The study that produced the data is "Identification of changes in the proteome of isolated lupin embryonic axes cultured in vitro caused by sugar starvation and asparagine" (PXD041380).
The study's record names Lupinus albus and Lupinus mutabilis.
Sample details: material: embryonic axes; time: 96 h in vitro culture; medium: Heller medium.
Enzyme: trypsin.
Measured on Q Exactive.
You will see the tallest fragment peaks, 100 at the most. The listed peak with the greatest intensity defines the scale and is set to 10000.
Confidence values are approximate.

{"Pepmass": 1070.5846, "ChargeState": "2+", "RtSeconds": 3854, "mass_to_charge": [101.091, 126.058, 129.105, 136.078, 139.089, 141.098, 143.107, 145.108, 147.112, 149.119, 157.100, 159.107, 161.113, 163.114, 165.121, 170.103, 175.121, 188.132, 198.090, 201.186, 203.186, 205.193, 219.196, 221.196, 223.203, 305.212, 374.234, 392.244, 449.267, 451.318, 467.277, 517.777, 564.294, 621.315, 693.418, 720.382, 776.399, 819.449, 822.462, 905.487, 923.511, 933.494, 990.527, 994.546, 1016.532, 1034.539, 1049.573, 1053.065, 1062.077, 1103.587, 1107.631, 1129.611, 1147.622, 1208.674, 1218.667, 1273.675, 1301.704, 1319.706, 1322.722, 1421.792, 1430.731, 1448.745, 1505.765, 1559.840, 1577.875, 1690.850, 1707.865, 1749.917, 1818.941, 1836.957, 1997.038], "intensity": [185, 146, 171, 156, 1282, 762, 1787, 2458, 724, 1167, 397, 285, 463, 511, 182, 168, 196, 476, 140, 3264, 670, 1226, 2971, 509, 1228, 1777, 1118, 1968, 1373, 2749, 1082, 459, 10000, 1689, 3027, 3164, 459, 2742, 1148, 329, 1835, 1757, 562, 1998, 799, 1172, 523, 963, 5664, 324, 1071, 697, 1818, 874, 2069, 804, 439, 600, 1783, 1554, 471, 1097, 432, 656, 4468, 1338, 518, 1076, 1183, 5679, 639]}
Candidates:
1. [iTRAQ8plex]-SGNGVVNTLATEGANK[iTRAQ8plex] (90%)
Modified residues: an iTRAQ 8-plex tag on the N-terminus and an iTRAQ 8-plex tag on K16
Molecular formula: C76[13C]14H154N26[15N]2O31
Calculated mass: 2139.1745 Da
Precursor mass error: -9.3 ppm
Cleavages seen: 12 of 15
Precursor neutral mass: 2139.155 Da
Order not fixed by the main ion series: G4-V5, G13-N15
Peaks accounted for:
m/z 305.212: tag ion
m/z 392.244: b1
m/z 449.267: b2
m/z 451.318: y1
m/z 693.418: y4
m/z 822.462: y5
m/z 923.511: y6
m/z 994.546: y7
m/z 1016.532: b8-NH3
m/z 1062.077: precursor-NH3^2+
m/z 1107.631: y8
m/z 1129.611: b9-NH3
m/z 1208.674: y9
m/z 1301.704: b11-NH3
m/z 1322.722: y10
m/z 1421.792: y11
m/z 1430.731: b12-NH3
m/z 1577.875: y13